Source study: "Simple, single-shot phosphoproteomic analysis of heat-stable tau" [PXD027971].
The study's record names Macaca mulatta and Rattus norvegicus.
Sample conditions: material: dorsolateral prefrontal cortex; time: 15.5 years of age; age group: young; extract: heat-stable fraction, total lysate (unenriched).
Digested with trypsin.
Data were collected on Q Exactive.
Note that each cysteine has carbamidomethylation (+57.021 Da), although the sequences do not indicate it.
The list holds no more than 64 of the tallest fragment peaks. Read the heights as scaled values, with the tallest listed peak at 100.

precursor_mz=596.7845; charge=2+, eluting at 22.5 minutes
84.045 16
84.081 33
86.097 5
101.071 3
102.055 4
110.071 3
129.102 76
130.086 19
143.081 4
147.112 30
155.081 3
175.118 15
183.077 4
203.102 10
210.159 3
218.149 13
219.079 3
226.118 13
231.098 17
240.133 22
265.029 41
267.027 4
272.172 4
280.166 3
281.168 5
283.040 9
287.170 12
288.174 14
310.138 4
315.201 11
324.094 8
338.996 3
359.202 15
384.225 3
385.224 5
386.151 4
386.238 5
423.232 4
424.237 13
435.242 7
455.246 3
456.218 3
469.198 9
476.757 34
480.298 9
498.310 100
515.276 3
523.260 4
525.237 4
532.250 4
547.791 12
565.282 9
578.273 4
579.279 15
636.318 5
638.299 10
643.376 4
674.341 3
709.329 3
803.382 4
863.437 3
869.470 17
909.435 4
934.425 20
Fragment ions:
84.045,immonium E-H2O
84.081,immonium K-NH3
102.055,immonium E
129.102,y1-H2O
130.086,y1-NH3
143.081,b2
147.112,y1
218.149,y2
226.118,b3-H3PO4
240.133,internal APA
315.201,y3
324.094,b3
386.238,y4
435.242,y8 2+
476.757,y9-H3PO4 2+
515.276,y5
547.791,precursor-H3PO4 2+
643.376,y6
869.470,y8
Best match: AAT(+79.97)PEKEAPAK [0.99]
Formula: C48H82N13O20P | Calculated monoisotopic mass: 1191.5537 Da | Intensity explained: 44% | Backbone bonds with an ion: 8 of 10 | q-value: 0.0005